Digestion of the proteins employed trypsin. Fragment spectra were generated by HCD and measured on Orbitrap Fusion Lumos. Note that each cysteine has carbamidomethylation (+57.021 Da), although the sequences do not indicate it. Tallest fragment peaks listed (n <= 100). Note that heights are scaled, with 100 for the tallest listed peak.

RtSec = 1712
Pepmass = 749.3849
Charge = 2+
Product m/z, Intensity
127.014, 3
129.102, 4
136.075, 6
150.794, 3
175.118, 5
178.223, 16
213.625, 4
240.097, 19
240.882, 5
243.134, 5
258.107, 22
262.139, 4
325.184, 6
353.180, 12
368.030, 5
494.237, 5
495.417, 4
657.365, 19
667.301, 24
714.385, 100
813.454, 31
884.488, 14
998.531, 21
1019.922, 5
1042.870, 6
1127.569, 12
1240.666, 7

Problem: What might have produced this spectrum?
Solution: EQLENAVGPQSGLR
P(correct): 0.99
Other possibilities: none

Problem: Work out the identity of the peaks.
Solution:
* 175.118 = y1
* 240.097 = b2-18
* 243.134 = int(LE)
* 258.107 = b2
* 325.184 = int(AVGP)
* 353.180 = b3-18
* 657.365 = y6
* 667.301 = b6-18
* 714.385 = y7
* 813.454 = y8
* 884.488 = y9
* 998.531 = y10
* 1127.569 = y11
* 1240.666 = y12